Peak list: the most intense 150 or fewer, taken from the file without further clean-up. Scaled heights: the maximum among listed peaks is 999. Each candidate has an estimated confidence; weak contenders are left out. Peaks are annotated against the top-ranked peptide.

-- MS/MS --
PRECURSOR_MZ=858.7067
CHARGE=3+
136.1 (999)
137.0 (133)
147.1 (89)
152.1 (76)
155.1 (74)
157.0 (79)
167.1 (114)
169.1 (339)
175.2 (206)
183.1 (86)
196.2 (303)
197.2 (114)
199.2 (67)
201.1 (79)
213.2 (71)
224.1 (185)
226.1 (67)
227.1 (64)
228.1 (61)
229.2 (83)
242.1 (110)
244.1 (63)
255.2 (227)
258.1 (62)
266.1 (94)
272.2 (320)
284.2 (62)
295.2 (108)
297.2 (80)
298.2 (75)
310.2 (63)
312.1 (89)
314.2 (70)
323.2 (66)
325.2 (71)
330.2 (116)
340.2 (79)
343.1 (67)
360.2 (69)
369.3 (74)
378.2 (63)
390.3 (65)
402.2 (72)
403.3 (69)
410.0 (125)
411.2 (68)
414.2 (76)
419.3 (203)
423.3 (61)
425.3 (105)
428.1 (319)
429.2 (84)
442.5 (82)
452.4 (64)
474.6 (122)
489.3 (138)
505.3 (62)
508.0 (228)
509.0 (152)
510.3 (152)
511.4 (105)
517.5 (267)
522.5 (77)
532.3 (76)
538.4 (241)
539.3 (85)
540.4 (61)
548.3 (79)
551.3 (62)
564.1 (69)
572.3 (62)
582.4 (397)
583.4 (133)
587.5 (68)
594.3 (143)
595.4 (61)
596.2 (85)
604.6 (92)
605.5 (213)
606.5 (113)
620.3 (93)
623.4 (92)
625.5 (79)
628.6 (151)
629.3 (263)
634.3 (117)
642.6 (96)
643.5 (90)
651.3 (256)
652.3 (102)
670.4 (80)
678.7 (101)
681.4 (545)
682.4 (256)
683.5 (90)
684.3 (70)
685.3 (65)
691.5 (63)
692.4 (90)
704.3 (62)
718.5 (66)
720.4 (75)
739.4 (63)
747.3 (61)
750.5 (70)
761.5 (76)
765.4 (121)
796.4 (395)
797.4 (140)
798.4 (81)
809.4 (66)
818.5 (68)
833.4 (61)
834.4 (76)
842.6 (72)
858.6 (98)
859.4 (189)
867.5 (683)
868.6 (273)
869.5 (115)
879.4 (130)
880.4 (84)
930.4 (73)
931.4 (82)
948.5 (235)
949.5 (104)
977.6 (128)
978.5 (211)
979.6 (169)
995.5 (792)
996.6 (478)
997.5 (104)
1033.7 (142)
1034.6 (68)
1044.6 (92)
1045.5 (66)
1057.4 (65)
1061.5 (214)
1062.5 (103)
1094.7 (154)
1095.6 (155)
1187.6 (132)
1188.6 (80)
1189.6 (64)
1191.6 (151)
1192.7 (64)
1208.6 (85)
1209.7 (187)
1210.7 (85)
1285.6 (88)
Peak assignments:
| m/z | ion |
|---|---|
| 136.1 | immonium Y |
| 175.2 | y1 |
| 229.2 | b2 |
| 255.2 | y2-NH3 |
| 272.2 | y2 |
| 419.3 | y3 |
| 510.3 | a5 |
| 582.4 | y4 |
| 583.4 | y4 iso1 |
| 623.4 | a6 |
| 651.3 | b6 |
| 652.3 | b6 iso1 |
| 681.4 | y5 |
| 682.4 | y5 iso1 |
| 692.4 | b12^2+ |
| 765.4 | b7 |
| 796.4 | y6 |
| 797.4 | y6 iso1 |
| 867.5 | y7 |
| 868.6 | y7 iso1 |
| 879.4 | b8 |
| 880.4 | b8 iso1 |
| 948.5 | b9-H3PO4 |
| 949.5 | b9-H3PO4 iso1 |
| 978.5 | y8-NH3 |
| 979.6 | y8-NH3 iso1 |
| 995.5 | y8 |
| 996.6 | y8 iso1 |
| 1061.5 | b10-H3PO4 |
| 1062.5 | b10-H3PO4 iso1 |
| 1094.7 | y9 |
| 1191.6 | y10 |
| 1192.7 | y10 iso1 |
| 1285.6 | b12-H3PO4 |
Candidate peptides:
  LDDGHLNNS[+79.9663]LGS[+79.9663]PVQADVYFPR | 0.99
PTMs: phosphorylation on S9 and phosphorylation on S12 | Calculated mass: 2573.0989 Da | Matched intensity: 43% | Backbone bonds with an ion: 14 of 21 | From protein: Galectin-related protein (Lgalsl, Q8VED9) | Order taken from the database: L1-D2, D3-L6, S9-S12

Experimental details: The sample originates from Mus musculus. Measured on Orbitrap Fusion Lumos. Fragment masses are of low resolution, good to about 0.5 m/z.